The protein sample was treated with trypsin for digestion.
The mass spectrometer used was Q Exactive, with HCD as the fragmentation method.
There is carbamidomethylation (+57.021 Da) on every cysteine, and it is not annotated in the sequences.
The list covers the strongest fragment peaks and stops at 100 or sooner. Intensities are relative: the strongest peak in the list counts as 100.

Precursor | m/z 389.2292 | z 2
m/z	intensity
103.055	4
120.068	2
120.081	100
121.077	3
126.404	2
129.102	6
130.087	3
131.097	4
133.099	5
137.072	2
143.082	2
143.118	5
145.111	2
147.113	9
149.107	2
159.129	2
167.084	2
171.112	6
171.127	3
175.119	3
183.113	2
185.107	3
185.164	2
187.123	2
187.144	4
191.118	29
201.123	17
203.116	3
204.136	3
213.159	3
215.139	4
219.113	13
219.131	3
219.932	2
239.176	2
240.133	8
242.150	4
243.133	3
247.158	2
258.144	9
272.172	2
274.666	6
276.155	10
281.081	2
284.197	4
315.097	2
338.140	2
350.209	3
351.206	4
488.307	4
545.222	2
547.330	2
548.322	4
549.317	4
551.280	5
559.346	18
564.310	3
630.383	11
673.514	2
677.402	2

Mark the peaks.
120.081 (imm F) | 191.118 (a2) | 559.346 (y5) | 219.113 (b2) | 630.383 (y6) | 276.155 (y2) | 258.144 (y2-H2O) | 147.113 (y1) | 171.112 (internal AV) | 129.102 (y1-H2O) | 143.118 (internal AV-CO) | 488.307 (y4) | 242.150 (internal AAV) | 284.197 (internal AVL) | 215.139 (internal LE-CO) | 130.087 (y1-NH3) | 243.133 (internal LE) | 213.159 (internal VL) | 185.164 (internal VL-CO) | 143.082 (internal AA)

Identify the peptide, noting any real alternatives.
FAAVLEK 95%

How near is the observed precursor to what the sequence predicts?
Referenced to the computed m/z of 389.2289, the error is +0.8 ppm.

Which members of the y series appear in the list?
y1, y2, y4, y5 and y6.

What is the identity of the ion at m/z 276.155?
Peak m/z 276.155 -> y2: the last 2 residues (EK), charge 1+.

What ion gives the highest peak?
At m/z 120.081: imm F, corresponding to the immonium ion of phenylalanine.